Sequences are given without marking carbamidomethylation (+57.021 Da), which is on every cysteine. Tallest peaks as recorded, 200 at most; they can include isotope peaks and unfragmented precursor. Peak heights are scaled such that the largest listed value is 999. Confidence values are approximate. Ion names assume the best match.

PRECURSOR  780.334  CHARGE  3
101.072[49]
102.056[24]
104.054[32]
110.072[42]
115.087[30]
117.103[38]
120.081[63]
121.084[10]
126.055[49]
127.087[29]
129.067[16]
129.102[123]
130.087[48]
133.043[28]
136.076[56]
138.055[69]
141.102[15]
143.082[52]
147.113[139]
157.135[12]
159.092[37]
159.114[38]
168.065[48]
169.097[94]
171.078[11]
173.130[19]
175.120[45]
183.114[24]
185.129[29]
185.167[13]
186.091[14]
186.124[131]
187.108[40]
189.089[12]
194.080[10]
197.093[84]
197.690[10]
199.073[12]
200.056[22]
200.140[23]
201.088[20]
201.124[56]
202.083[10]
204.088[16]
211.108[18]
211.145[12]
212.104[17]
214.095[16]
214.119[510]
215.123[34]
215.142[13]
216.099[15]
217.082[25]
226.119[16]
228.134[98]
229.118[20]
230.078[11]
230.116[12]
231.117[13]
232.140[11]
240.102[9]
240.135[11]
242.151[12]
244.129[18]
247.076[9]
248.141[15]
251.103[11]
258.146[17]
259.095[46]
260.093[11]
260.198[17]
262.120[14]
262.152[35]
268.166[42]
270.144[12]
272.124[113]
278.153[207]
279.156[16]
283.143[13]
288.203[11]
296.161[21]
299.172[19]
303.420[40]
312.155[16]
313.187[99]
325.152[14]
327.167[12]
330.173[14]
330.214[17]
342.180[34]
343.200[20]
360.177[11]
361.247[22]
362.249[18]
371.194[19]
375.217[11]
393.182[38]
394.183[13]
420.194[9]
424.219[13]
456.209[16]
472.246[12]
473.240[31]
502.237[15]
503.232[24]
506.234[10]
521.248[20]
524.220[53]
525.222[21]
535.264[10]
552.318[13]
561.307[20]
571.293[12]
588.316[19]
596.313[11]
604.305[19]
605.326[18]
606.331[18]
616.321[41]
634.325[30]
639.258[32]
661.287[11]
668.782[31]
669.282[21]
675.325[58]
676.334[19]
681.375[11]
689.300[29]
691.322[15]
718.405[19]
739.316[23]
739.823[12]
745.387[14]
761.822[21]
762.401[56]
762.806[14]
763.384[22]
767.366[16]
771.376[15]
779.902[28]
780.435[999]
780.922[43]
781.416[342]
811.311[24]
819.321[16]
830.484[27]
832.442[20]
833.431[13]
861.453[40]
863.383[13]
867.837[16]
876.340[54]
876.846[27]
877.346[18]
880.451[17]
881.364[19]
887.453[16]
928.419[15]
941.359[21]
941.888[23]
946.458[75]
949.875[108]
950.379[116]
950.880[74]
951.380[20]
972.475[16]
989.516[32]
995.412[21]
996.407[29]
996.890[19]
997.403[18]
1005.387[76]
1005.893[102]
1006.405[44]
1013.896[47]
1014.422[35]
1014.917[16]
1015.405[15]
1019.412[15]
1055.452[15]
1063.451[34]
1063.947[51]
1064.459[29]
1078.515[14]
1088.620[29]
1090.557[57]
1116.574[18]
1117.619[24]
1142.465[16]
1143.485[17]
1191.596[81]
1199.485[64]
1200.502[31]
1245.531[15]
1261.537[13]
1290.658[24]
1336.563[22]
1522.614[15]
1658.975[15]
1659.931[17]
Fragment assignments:
147.113	y_1+
278.153	y_2+
393.182	y_3+
197.093	y_3++
524.220	y_4+
639.258	y_5+
881.364	y_7+
1142.465	y_9+
1199.485	y_10+
1336.563	y_11+
668.782	y_11++
1522.614	y_13+
819.321	y_14++
876.340	y_15++
949.875	y_16++
1013.896	y_17++
1063.451	y_18++
214.119	b_2+
313.187	b_3+
588.316	b_5+
129.102	y_1-H2O+
130.087	y_1-NH3+
867.837	y_15-NH3++
941.359	y_16-NH3++
1005.387	y_17-NH3++
296.161	b_3-NH3+
424.219	b_4-NH3+
571.293	b_5-NH3+
186.124	a_2+
200.140	int VQ-CO
202.083	int NN(deam)-CO
228.134	int VQ
230.078	int NN(deam)
247.076	int DM
262.120	int FN
342.180	int NVQ
101.072	Imm-Q
102.056	Imm-E
104.054	Imm-M
110.072	Imm-H
120.081	Imm-F
121.084	Imm-F 13C
215.123	b_2+ 13C
279.156	y_2+ 13C
394.183	y_3+ 13C
525.222	y_4+ 13C
669.282	y_11++ 13C
876.846	y_15++ 13C
877.346	y_15++ 13C2
950.379	y_16++ 13C
950.880	y_16++ 13C2
951.380	y_16++ 13C3
1005.893	y_17-NH3++ 13C
1063.947	y_18++ 13C
Possible sequences:
1) VNVQFNN(deam)GEHGFNNQDMDMK, 0.80
2) VNVQFN(deam)NGEHGFNNQDMDMK, 0.15
Positional isomers that this scan does not fully resolve.

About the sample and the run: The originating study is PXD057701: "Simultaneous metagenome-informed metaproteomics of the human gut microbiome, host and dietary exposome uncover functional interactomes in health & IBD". Organisms in this study: Homo sapiens and Mus musculus. Stool lysed in 5% SDS, S-trap tryptic digestion, Oasis HLB cleanup; nanoUPLC HSS T3 C18, 155 min gradient; Q Exactive HF-X data-dependent Top10 label-free acquisition. The peptides result from digestion with trypsin. Fragmentation used: HCD.